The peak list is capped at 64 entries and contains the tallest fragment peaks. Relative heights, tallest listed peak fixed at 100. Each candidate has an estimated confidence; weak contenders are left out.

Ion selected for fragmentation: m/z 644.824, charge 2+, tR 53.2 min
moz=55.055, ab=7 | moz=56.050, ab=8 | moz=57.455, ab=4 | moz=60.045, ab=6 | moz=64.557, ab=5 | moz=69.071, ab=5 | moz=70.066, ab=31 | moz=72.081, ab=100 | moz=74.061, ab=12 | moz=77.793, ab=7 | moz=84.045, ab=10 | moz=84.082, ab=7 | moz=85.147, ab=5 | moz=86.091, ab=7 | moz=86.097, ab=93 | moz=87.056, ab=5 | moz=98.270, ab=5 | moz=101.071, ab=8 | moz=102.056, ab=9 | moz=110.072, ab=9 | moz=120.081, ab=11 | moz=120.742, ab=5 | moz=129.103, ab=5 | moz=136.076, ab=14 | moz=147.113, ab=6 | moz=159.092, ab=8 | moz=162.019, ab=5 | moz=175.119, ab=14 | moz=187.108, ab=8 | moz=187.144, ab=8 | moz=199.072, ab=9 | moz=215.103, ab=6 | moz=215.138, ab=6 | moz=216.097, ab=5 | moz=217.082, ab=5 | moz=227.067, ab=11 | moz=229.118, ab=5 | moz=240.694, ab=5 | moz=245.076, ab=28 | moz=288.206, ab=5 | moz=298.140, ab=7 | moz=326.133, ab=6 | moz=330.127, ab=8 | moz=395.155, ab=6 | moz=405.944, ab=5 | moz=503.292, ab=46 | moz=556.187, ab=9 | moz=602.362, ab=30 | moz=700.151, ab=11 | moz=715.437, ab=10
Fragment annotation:
- 175.119: y1 +R
- 288.206: y2 +L
- 503.292: y4 +SQ
- 602.362: y5 +V
- 245.076: b2 +ED
- 227.067: b2-H2O
- 326.133: b3-H2O
- 556.187: b5-H2O
- 102.056: a1
- 217.082: a2
- 187.108: int(VS)
- 215.103: int(DV)
- 216.097: int(SQ)
- 229.118: int(DL)
- 330.127: int(DVD)
- 60.045: immonium S
- 72.081: immonium V
- 84.045: immonium E-H2O
- 86.097: immonium L/I
- 101.071: immonium Q
What it could be: {"EDVDDLVSQLR": "99%"}
Formula: C53H89N15O22
Matched intensity: 63%
Backbone bonds with an ion: 5 of 10
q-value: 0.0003
Protein's organism: Homo sapiens
Stretches of unproven order: E1-D2, V3-L6, S8-Q9

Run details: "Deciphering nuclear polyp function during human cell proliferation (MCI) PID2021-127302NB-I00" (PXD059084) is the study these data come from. The analysed material came from Homo sapiens. Conditions of this sample: material: kidney cell line; extract: streptavidin pull-down of biotinylated proteins. The digesting enzyme was trypsin. Spectrometer: Q Exactive HF.